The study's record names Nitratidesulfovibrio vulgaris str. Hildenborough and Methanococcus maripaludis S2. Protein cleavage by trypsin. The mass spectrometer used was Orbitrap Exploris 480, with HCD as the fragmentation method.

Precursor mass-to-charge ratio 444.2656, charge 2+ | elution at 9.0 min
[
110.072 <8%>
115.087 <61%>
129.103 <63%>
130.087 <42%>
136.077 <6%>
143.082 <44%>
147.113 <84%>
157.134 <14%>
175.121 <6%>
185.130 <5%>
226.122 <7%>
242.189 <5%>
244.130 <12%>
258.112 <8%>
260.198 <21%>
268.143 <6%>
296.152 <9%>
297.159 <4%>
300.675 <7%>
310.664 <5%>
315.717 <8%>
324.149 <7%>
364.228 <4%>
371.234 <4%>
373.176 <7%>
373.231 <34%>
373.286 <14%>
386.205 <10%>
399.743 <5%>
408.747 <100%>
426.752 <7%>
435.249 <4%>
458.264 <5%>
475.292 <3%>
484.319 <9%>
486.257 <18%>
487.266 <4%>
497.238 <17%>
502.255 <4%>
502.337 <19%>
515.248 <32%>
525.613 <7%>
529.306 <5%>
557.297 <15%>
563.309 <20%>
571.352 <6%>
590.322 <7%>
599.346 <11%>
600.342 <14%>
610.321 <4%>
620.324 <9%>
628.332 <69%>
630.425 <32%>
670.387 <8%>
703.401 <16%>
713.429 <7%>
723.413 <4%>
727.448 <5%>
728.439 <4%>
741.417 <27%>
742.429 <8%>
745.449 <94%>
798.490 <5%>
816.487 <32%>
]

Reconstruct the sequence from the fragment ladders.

Given a precursor m/z of 444.2656 and a charge of 2+, the neutral mass equals 886.517 Da.

With water plus a proton (19.018) as the starting point, the y ladder from the C-terminus reads:
y1 147.113: +128.095 = K
y2 260.198: +113.085 = L/I
y3 373.286: +113.088 = L/I
y5 630.425: +257.139 = a gap that could be E + K, or R + T
y6 745.449: +115.024 = D
y7 816.487: +71.038 = A
Last y ion to MH+: 71.04 = A

b ladder, read from the N-terminal end, beginning with a proton (1.007):
b2 143.082: +142.075 = a gap consistent with A + A
b3 258.112: +115.030 = D
b4 386.205: +128.093 = K
b5 515.248: +129.043 = E
b6 628.332: +113.084 = L/I
b7 741.417: +113.085 = L/I
The last b ion falls 128.10 short of MH+ minus water, which corresponds to K

The peptide comes out as AADKEILK, calculated mass 886.512 Da. The steps do not tell L from I, so the letters chosen there are not shown by the ladders.

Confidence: confident
Interpreted peaks: {"a(2)": 115.087, "y(1)-H2O": 129.103, "y(1)-NH3": 130.087, "b(2)": 143.082, "y(1)": 147.113, "y(2)-H2O": 242.189, "internal-DK": 244.130, "b(3)": 258.112, "y(2)": 260.198, "y(5)^2": 315.717, "internal-KEI": 371.234, "internal-DKE": 373.176, "y(6)^2": 373.231, "y(3)": 373.286, "b(4)": 386.205, "y(7)-H2O^2": 399.743, "y(7)^2": 408.747, "y(4)-H2O": 484.319, "internal-DKEI": 486.257, "b(5)-H2O": 497.238, "b(5)": 515.248, "b(6)-H2O": 610.321, "b(6)": 628.332, "y(5)": 630.425, "b(7)-H2O": 723.413, "b(7)": 741.417, "y(6)": 745.449, "y(7)": 816.487}